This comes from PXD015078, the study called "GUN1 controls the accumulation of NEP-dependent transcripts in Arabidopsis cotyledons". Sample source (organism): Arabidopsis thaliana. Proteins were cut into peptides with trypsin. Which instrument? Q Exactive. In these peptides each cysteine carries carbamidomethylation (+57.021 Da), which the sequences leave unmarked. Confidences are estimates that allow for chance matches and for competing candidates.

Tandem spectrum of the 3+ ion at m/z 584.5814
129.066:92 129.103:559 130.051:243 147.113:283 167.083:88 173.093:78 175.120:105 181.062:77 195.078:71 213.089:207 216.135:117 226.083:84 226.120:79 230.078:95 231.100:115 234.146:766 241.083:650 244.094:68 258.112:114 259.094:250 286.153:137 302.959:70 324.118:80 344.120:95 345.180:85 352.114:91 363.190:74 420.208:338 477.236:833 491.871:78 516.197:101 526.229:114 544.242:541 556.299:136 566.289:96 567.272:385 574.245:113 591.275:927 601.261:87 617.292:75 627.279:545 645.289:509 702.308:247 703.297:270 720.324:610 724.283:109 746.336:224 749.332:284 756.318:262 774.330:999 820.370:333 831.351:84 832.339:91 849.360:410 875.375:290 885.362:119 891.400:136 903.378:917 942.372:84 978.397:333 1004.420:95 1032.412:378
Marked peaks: 129.103 [y1-H2O] | 147.113 [y1] | 173.093 [y3-H2O++] | 213.089 [internal ET-H2O] | 216.135 [y2-H2O] | 226.083 [internal EN-H2O] | 231.100 [internal ET] | 234.146 [y2] | 241.083 [internal EE-H2O] | 244.094 [internal EN] | 259.094 [internal EE] | 286.153 [b2] | 345.180 [y3-H2O] | 363.190 [y3] | 420.208 [y4] | 477.236 [y5] | 526.229 [b4-H2O] | 544.242 [b4] | 574.245 [y6-NH3] | 591.275 [y6] | 617.292 [a5] | 627.279 [b5-H2O] | 645.289 [b5] | 702.308 [y7-H2O] | 703.297 [y7-NH3] | 720.324 [y7] | 746.336 [a6] | 756.318 [b6-H2O] | 774.330 [b6] | 831.351 [y8-H2O] | 832.339 [y8-NH3] | 849.360 [y8] | 875.375 [a7] | 885.362 [b7-H2O] | 903.378 [b7] | 978.397 [y9] | 1004.420 [a8] | 1032.412 [b8]
ID: EREETEEEENGGESK (confident)
Mods: none; Calculated mass: 1750.7129 Da; Intensity explained: 80%; Bonds covered: 12 of 14; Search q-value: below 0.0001; Observed mass: 1750.722 Da